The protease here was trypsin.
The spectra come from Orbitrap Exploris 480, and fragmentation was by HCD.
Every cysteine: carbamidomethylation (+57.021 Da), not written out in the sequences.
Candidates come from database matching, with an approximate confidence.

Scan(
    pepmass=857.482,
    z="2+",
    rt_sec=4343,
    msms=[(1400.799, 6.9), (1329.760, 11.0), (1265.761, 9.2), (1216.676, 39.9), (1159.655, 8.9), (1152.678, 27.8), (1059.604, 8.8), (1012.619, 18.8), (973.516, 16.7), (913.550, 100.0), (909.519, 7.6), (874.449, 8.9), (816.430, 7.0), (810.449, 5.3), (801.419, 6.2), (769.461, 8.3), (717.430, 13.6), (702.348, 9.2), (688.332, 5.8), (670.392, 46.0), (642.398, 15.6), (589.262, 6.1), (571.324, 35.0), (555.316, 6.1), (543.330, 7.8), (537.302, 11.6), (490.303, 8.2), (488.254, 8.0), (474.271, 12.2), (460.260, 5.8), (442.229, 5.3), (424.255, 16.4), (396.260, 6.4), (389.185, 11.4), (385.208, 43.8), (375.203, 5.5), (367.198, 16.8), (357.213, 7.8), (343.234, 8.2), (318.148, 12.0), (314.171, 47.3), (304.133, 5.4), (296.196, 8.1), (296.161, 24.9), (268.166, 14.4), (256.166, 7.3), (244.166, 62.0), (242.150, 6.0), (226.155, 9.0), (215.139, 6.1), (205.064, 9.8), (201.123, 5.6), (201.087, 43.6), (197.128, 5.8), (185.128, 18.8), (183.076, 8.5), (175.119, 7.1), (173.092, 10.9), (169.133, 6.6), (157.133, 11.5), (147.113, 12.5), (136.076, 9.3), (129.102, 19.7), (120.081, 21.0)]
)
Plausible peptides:
#1 EAIALGM(ox)VPVGGLFVPK 0.99
Molecular formula: C80H132N18O21S | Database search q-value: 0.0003 | Neutral mass: 1712.949 Da
Identified fragments: y9 (913.550); y2 (244.166); b3 (314.171); b4 (385.208); b2 (201.087); y12 (1216.676); internal PVGGLF (571.324); y12-64 (1152.678); b3-18 (296.161); imm(F) (120.081); y1-18 (129.102); internal AI (185.128); y10 (1012.619); b4-18 (367.198); internal PVGGL (424.255); y7 (717.430); y1 (147.113); internal LGM(ox) (318.148); b6-18 (537.302); internal AI-28 (157.133); internal ALGM(ox) (389.185); y13 (1329.760); a2 (173.092); internal GM(ox) (205.064); b7 (702.348); y13-64 (1265.761); y2-18 (226.155); y11 (1159.655); b2-18 (183.076); y4 (490.303); y3 (343.234); internal VPV (296.196); a4 (357.213); internal AIA (256.166); y14 (1400.799); internal VP-28 (169.133); b8 (801.419); b6 (555.316); internal ALG (242.150); internal VP (197.128); internal GGLF (375.203); internal GM(ox)V (304.133)